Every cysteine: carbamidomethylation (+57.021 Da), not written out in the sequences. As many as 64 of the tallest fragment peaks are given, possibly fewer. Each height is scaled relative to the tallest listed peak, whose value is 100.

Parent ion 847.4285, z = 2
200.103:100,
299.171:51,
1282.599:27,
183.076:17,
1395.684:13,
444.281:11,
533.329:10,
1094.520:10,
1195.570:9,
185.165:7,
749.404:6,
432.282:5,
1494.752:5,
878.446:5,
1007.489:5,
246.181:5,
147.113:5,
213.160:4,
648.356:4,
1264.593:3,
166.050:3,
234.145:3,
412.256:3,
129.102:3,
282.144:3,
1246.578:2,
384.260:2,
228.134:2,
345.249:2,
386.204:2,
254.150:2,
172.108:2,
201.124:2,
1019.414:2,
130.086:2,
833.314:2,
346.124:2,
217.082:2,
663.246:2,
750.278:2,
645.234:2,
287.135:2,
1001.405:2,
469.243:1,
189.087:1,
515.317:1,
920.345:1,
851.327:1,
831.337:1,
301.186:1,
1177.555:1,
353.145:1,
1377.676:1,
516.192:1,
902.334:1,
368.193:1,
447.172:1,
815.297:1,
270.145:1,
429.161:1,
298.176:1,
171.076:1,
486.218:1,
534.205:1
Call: AQVISTSEETDTSVVK
Assignment confidence: almost certain
Mods: none | Molecular formula: C70H120N18O30 | Theoretical neutral mass: 1692.8418 Da | Precursor mass error: +0.4 ppm | Intensity explained: 86% | Backbone bonds with an ion: 14 of 15 | Residues whose order the peaks leave open: A1-Q2
Ions assigned: y1 at 147.113 | y2 at 246.181 | y3 at 345.249 | y4 at 432.282 | y5 at 533.329 | y6 at 648.356 | y7 at 749.404 | y8 at 878.446 | y9 at 1007.489 | y10 at 1094.520 | y11 at 1195.570 | y12 at 1282.599 | y13 at 1395.684 | y14 at 1494.752 | b2 at 200.103 | b3 at 299.171 | b4 at 412.256 | y1-H2O at 129.102 | y1-NH3 at 130.086 | y5-H2O at 515.317 | y11-H2O at 1177.555 | y12-H2O at 1264.593 | y13-H2O at 1377.676 | b2-NH3 at 183.076 | b3-NH3 at 282.144 | a2 at 172.108 | a4 at 384.260 | int ST-H2O at 171.076 | int VI-CO at 185.165 | int ST at 189.087 | int IS at 201.124 | int VI at 213.160 | int SE at 217.082 | int QV at 228.134 | int SEE at 346.124 | int TSEE at 447.172

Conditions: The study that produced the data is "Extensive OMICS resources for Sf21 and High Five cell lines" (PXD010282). Species in the dataset: Spodoptera frugiperda and Trichoplusia ni. Sample details: strain: Sf21; material: cells; extract: tryptic peptides, high pH reversed-phase prefractionated; method: MaxQuant Andromeda peak list, HCD FTMS. Digest: trypsin. Note that fragments of known charge are reported as if singly charged.